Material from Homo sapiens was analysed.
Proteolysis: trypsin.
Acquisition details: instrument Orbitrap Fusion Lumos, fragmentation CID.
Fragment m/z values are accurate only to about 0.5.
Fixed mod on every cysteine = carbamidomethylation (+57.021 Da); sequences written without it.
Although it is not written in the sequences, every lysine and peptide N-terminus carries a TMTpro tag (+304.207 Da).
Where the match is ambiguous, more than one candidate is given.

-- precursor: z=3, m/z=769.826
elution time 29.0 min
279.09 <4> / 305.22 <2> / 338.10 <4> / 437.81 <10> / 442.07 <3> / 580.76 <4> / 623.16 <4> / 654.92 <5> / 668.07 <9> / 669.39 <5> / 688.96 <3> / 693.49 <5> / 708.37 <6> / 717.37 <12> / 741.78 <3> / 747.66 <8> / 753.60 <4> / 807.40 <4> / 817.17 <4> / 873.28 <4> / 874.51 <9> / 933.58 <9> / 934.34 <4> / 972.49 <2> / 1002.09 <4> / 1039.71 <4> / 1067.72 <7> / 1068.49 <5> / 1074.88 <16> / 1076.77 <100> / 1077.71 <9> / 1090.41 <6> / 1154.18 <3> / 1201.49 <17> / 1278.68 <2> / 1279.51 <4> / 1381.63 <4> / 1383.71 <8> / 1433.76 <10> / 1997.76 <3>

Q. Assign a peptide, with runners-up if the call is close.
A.
1. HKPPKVQEK, probability 0.99

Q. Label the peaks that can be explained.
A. 717.37 = y7++, 1433.76 = y7+, 437.81 = b2++, 933.58 = y8++, 874.51 = b2+, 708.37 = y3+, 669.39 = y6++, 807.40 = y4+, 442.07 = b1+

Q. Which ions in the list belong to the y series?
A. y3, y4, y6, y7 and y8.

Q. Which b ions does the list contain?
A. b1 and b2.

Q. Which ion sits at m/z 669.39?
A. The ion y6++ gives the peak at m/z 669.39; it corresponds to the last 6 residues (PKVQEK), charge 2+.

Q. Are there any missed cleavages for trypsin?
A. missed=1; after K5.